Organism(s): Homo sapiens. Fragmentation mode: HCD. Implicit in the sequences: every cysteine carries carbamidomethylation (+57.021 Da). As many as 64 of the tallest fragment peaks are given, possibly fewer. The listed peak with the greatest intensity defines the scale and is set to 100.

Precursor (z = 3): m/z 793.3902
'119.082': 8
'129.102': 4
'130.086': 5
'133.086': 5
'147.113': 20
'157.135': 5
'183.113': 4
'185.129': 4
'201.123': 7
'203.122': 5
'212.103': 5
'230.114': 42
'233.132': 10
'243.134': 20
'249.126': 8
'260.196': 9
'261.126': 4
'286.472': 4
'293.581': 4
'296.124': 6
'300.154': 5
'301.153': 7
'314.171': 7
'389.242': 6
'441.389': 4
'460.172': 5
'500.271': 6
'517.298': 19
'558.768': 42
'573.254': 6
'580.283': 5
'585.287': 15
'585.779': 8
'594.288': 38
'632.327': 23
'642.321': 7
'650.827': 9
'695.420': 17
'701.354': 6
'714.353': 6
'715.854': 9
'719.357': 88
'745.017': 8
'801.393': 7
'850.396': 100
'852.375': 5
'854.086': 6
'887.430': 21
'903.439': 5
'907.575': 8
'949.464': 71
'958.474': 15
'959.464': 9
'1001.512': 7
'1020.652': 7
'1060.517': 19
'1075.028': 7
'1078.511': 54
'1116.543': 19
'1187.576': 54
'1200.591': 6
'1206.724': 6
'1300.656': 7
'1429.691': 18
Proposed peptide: TQALYHSSIDALEVMSDQELK
How sure: firm
Elemental formula: C102H164N26O37S; Bond coverage: 16 of 20; Organism: Homo sapiens; Observed mass: 2377.149 Da; Order not fixed by the main ion series: T1-Q2, L4-H6, S8-I9
Assignments:
'119.082': 8 (unassigned)
'129.102': 4 (y1-18)
'130.086': 5 (y1-17)
'133.086': 5 (unassigned)
'147.113': 20 (y1)
'157.135': 5 (int(AL-28))
'183.113': 4 (int(SI-18))
'185.129': 4 (int(AL))
'201.123': 7 (int(SI))
'203.122': 5 (unassigned)
'212.103': 5 (b2-18)
'230.114': 42 (b2)
'233.132': 10 (unassigned)
'243.134': 20 (int(LE))
'249.126': 8 (unassigned)
'260.196': 9 (y2)
'261.126': 4 (unassigned)
'286.472': 4 (unassigned)
'293.581': 4 (unassigned)
'296.124': 6 (unassigned)
'300.154': 5 (int(IDA))
'301.153': 7 (b3)
'314.171': 7 (int(ALE))
'389.242': 6 (y3)
'441.389': 4 (unassigned)
'460.172': 5 (unassigned)
'500.271': 6 (y4-17)
'517.298': 19 (y4)
'558.768': 42 (b10^2)
'573.254': 6 (unassigned)
'580.283': 5 (unassigned)
'585.287': 15 (b11-18^2)
'585.779': 8 (b11-17^2)
'594.288': 38 (b11^2)
'632.327': 23 (y5)
'642.321': 7 (b12-17^2)
'650.827': 9 (b12^2)
'695.420': 17 (unassigned)
'701.354': 6 (y6-18)
'714.353': 6 (b6)
'715.854': 9 (unassigned)
'719.357': 88 (y6)
'745.017': 8 (unassigned)
'801.393': 7 (b7)
'850.396': 100 (y7)
'852.375': 5 (unassigned)
'854.086': 6 (unassigned)
'887.430': 21 (unassigned)
'903.439': 5 (unassigned)
'907.575': 8 (unassigned)
'949.464': 71 (y8)
'958.474': 15 (unassigned)
'959.464': 9 (unassigned)
'1001.512': 7 (b9)
'1020.652': 7 (unassigned)
'1060.517': 19 (y9-18)
'1075.028': 7 (y19^2)
'1078.511': 54 (y9)
'1116.543': 19 (b10)
'1187.576': 54 (b11)
'1200.591': 6 (unassigned)
'1206.724': 6 (unassigned)
'1300.656': 7 (b12)
'1429.691': 18 (b13)